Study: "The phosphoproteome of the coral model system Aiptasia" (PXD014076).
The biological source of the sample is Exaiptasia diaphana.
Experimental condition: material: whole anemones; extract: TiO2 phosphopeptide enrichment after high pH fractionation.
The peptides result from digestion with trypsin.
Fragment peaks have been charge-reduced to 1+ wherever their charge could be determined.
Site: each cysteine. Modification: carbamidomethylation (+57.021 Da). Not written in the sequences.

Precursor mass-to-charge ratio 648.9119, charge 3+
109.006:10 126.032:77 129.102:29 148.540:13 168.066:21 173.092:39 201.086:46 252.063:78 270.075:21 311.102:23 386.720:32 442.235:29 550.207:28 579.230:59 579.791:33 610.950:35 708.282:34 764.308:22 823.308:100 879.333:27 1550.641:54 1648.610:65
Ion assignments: y6+ at 708.282, y7+ at 823.308, b5+ at 579.230, b7+ at 764.308, b8+ at 879.333
Top candidate: S[+79.9663]RSPAANDN[+0.9840]QDDSRDTD (prob. 0.50); alternatively S[+79.9663]RSPAANDNQ[+0.9840]DDSRDTD (prob. 0.25)
Neutral mass: 1943.714 Da